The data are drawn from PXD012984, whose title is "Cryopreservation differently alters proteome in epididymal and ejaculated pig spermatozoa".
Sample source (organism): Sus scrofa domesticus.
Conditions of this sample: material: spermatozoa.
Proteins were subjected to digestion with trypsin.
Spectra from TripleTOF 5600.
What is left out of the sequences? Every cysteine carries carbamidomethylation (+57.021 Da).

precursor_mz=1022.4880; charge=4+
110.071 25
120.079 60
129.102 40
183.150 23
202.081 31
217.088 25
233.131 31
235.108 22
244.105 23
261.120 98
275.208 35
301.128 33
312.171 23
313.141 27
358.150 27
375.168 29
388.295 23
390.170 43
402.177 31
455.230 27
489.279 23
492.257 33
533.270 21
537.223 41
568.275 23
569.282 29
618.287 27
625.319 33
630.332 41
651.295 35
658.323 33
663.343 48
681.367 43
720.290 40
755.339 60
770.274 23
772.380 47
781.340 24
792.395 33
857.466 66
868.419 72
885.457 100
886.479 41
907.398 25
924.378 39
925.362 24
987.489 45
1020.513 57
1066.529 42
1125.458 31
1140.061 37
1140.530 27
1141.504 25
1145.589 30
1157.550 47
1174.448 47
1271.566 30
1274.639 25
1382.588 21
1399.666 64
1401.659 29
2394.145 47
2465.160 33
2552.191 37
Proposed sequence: FGPLGWNIPYEFNSADFSASVQFIQNHLDECDIKK [0.99]
Elemental formula: C187H268N46O56S
Calculated monoisotopic mass: 4085.9258 Da
Intensity explained: 53%
Bond coverage: 18 of 34
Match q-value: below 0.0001
Neutral mass: 4085.923 Da
Order not fixed by the main ion series: F1-W6, P9-Y10, F12-N13, S18-A19, S20-I24, Q25-N26, L28-D29, C31-D32
Fragment annotation: 110.07 = immonium H; 120.08 = immonium F; 129.10 = y1-H2O; 202.08 = internal NS; 235.11 = internal FS; 275.21 = y2; 301.13 = internal WN; 358.15 = internal GWN; 388.30 = y3; 658.32 = b6; 663.34 = y5; 755.34 = b7-NH3; 772.38 = b7; 792.40 = y6; 857.47 = a8; 868.42 = b8-NH3; 885.46 = b8; 987.49 = y16^2; 1020.51 = y8; 1066.53 = y18^2; 1140.06 = y19^2; 1140.53 = y9-NH3; 1145.59 = b10; 1157.55 = y9; 1274.64 = b11; 1399.67 = y11; 2394.15 = y20; 2465.16 = y21; 2552.19 = y22